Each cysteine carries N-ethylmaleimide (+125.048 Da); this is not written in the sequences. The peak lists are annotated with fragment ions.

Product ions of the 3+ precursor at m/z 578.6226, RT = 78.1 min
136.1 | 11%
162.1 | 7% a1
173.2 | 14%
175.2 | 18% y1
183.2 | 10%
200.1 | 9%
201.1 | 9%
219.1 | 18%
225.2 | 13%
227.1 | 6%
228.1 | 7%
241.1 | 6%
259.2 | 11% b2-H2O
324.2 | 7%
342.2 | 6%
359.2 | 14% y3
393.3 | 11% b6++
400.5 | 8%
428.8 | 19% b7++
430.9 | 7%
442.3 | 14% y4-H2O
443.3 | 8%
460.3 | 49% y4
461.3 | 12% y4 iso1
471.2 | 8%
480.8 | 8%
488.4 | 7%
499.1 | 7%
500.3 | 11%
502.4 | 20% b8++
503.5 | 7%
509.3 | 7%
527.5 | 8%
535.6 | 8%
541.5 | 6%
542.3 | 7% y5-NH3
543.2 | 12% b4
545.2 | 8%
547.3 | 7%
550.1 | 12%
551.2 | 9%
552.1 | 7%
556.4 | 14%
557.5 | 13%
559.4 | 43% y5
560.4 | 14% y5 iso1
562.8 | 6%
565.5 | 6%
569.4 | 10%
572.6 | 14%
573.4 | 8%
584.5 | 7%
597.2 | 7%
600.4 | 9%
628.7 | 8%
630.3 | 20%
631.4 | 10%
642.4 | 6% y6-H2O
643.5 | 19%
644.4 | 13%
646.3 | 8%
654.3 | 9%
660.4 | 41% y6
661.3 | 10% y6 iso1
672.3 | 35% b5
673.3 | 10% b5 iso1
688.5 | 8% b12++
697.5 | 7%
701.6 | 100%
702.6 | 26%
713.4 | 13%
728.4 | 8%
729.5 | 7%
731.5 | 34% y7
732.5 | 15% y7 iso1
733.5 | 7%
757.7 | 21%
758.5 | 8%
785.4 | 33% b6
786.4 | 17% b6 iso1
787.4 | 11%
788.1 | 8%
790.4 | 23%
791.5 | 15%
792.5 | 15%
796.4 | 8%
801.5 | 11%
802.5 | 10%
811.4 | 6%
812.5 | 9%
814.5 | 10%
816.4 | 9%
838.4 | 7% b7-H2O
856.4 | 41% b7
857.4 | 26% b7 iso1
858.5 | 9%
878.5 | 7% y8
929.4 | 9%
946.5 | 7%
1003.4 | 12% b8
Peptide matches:
* (ac)-FSHEEIAM(ox)ATVTALR (60%)

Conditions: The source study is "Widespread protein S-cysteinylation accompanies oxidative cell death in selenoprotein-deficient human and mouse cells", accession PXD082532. The study covers Homo sapiens and Mus musculus. Recorded for this sample: extract: in-gel tryptic digest. Cleaved with trypsin. Instrument = Orbitrap Fusion Lumos; fragmentation = HCD. Fragments were measured at unit resolution, so match them within 0.5 m/z.